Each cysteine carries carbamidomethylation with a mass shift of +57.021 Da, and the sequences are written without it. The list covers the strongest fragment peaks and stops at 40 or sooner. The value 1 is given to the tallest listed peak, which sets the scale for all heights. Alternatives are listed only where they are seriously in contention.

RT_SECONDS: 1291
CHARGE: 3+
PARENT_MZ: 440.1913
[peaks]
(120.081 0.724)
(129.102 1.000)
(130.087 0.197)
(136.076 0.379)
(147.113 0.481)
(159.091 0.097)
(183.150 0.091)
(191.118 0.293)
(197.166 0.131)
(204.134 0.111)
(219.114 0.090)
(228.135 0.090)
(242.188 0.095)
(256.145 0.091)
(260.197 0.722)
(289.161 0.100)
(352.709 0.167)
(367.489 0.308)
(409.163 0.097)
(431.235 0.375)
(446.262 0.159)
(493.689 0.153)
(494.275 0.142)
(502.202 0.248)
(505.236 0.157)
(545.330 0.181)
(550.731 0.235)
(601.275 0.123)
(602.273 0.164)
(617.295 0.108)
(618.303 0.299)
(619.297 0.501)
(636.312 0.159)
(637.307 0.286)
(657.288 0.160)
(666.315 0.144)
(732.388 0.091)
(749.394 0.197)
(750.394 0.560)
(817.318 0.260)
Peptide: FAPWCGHCQR (prob. 80%)
Observed mass: 1317.552 Da
Annotated peaks: 120.081 immonium F; 159.091 immonium W; 191.118 a2; 219.114 b2; 367.489 y8+++; 409.163 y6++; 493.689 y7-NH3++; 502.202 y7++; 550.731 y8++; 657.288 y5; 817.318 y6

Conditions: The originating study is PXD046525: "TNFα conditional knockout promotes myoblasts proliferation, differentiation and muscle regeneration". Material from Mus musculus was analysed. Sample conditions: material: primary myoblasts; genotype: floxed control (Tnf flox); time: 2 days differentiation; extract: cytoplasmic protein fraction. Protease: trypsin. Fragmentation was carried out by HCD, with Orbitrap Exploris 480 as the instrument.